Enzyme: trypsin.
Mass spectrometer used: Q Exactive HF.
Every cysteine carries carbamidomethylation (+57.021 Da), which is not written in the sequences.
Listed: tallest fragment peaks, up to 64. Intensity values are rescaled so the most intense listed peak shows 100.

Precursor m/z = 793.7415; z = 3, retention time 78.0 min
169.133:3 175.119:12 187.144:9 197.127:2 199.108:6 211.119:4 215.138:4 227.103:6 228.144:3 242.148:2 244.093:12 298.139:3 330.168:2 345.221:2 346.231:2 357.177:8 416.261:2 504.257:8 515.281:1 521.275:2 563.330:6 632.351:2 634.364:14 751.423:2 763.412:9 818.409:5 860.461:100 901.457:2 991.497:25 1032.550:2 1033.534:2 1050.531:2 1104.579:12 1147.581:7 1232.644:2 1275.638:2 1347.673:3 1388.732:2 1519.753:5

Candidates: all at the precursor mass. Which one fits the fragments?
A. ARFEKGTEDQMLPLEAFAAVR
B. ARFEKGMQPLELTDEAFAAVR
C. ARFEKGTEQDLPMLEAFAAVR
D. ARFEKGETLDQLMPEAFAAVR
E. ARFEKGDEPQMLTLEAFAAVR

Chosen: D (ARFEKGETLDQLMPEAFAAVR).

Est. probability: 0.99
Marked peaks: y1 175.119, y3 345.221, y4 416.261, y5 563.330, y6 634.364, y7 763.412, y8 860.461, y9 991.497, y10 1104.579, y11 1232.644, y12 1347.673, b2 228.144, b4 504.257, b5 632.351, b7 818.409, b9 1032.550, b10 1147.581, b11 1275.638, b12 1388.732, b13 1519.753, b2-NH3 211.119, b8-H2O 901.457, internal TL-CO 187.144, internal TL-H2O 197.127, internal PE-CO 199.108, internal TL 215.138, internal PE 227.103, internal QL 242.148, internal DQ 244.093, internal PEA 298.139, internal TLD 330.168, internal LDQ 357.177